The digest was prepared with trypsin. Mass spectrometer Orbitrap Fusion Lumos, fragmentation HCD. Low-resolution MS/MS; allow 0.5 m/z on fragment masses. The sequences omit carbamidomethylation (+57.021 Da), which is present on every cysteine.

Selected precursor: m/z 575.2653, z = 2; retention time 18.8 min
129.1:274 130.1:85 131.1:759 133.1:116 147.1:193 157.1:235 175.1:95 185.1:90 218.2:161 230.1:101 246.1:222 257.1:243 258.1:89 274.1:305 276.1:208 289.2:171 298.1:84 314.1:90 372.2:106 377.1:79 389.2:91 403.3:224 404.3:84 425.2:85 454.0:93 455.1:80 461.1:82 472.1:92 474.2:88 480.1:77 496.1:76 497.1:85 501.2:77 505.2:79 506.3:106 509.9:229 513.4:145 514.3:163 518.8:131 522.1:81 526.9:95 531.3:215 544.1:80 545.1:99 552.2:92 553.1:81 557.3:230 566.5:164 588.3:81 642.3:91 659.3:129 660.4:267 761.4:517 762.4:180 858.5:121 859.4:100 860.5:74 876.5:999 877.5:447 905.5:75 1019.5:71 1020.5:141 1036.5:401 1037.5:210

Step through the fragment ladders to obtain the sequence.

The precursor is at m/z 575.2653, its charge is 2+, and its neutral mass is 1148.516 Da.

Take water plus a proton (19.018) as the start and read the y series from the C-terminus:
y1 147.1: +128.1 = K/Q
y2 218.2: +71.1 = A
y3 289.2: +71.0 = A
y4 403.3: +114.1 = N
y5 531.3: +128.0 = K/Q
y6 660.4: +129.1 = E
y7 761.4: +101.0 = T
y8 876.5: +115.1 = D
y9 1036.5: +160.0 = C(+57.02)
Whole peptide (MH+) minus the last y ion: 113.0 = L/I

From a start of one proton (1.007), the b ions read from the N-terminal end:
b2 274.1: +273.1 = perhaps C(+57.02) + L/I, or S + W (order unknown)
b3 389.2: +115.1 = D

The match is the peptide LCDTEQNAAK. Its calculated mass is 1148.513 Da. Caveat: nothing in these steps tells L from I or K from Q.

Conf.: very high
Ion assignments: 876.5 = y8 | 761.4 = y7 | 877.5 = y8 iso1 | 1036.5 = y9 | 274.1 = b2 | 129.1 = y1-18 | 660.4 = y6 | 403.3 = y4 | 246.1 = a2 | 531.3 = y5 | 1037.5 = y9 iso1 | 147.1 = y1 | 762.4 = y7 iso1 | 289.2 = y3 | 566.5 = p-18^2+ | 218.2 = y2 | 518.8 = y9^2+ | 858.5 = y8-18 | 389.2 = b3 | 404.3 = y4 iso1 | 1019.5 = y9-17